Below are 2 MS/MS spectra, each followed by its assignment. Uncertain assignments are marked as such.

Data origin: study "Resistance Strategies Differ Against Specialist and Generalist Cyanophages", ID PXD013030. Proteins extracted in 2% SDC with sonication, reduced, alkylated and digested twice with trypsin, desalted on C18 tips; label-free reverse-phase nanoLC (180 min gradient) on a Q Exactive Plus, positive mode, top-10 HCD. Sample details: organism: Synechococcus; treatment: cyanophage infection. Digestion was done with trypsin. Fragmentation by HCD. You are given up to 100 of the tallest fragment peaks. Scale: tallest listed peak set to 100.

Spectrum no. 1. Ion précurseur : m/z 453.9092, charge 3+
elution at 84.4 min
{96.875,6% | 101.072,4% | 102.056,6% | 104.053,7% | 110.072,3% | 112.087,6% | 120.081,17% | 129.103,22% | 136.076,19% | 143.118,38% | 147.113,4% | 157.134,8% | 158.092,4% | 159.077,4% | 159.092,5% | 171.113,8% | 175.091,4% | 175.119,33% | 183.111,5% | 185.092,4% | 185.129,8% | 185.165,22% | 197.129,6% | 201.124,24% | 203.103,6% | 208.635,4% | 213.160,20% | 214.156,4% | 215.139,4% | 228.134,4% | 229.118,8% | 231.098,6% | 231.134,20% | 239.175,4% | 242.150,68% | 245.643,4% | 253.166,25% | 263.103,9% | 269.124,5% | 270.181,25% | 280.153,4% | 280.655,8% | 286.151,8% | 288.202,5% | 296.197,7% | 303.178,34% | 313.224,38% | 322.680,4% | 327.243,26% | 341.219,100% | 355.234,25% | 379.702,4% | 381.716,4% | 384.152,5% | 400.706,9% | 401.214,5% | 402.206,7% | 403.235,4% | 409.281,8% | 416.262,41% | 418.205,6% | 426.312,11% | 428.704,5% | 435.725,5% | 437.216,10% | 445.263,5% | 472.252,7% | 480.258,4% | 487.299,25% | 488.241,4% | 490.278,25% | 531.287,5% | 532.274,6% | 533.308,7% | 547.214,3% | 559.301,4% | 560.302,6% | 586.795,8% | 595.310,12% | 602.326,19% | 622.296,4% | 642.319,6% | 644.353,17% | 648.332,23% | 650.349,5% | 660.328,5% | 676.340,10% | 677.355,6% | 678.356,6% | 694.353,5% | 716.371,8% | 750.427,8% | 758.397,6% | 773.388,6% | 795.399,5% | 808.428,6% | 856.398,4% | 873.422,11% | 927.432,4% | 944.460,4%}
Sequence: (cam)-LRYPGNDAIQR
P(correct): 0.75
Other candidates: none in contention
Fragment annotation: [(101.072, "imm(Q)"), (112.087, "imm(R-NH3)"), (136.076, "imm(Y)"), (143.118, "a1"), (158.092, "y1-NH3"), (171.113, "b1"), (175.119, "y1"), (208.635, "y3^2"), (245.643, "b3^2"), (269.124, "int. PGN"), (286.151, "y2-NH3"), (303.178, "y2"), (322.680, "b5^2"), (379.702, "b6^2"), (384.152, "int. PGND"), (416.262, "y3"), (428.704, "b7-NH3^2"), (435.725, "y8^2"), (437.216, "b7^2"), (487.299, "y4"), (490.278, "b3"), (586.795, "y10-NH3^2"), (595.310, "y10^2"), (602.326, "y5"), (644.353, "b5"), (716.371, "y6"), (758.397, "b6"), (773.388, "y7"), (856.398, "b7-NH3"), (873.422, "b7"), (927.432, "b8-NH3"), (944.460, "b8")]

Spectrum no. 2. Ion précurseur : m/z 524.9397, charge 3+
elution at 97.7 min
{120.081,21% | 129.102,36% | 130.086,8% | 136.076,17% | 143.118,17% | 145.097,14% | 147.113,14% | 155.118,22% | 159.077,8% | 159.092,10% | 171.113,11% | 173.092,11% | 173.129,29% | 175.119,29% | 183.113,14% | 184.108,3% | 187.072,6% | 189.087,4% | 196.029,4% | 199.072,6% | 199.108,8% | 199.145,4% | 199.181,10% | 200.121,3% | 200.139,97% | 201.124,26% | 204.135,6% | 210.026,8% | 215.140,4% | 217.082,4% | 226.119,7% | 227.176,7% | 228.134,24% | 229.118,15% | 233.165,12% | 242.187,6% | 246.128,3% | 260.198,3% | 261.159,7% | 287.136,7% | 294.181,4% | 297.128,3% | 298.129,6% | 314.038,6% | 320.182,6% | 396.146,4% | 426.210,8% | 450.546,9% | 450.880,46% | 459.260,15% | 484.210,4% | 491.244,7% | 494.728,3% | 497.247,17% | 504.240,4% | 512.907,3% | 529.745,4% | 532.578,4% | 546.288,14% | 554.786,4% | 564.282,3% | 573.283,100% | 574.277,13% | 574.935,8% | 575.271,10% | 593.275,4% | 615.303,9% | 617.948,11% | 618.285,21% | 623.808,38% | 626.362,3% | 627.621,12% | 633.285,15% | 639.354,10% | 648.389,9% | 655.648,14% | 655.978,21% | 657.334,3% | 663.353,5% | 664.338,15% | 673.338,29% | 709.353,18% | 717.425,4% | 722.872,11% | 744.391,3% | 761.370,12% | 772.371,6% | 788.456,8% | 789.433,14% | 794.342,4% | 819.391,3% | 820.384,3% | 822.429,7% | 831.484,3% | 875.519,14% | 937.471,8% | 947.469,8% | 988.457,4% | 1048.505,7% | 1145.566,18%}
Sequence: (cam)-AVVTPTWKEEAER
P(correct): 0.70
Other candidates: none in contention
Fragment annotation: [(159.092, "imm(W)"), (175.119, "y1"), (200.139, "a2"), (228.134, "b2"), (287.136, "y2-NH3"), (504.240, "y4"), (564.282, "y9-H2O^2"), (573.283, "y9^2"), (623.808, "y10^2"), (633.285, "y5"), (664.338, "y11-H2O^2"), (673.338, "y11^2"), (722.872, "y12^2"), (761.370, "y6"), (947.469, "y7"), (1048.505, "y8"), (1145.566, "y9")]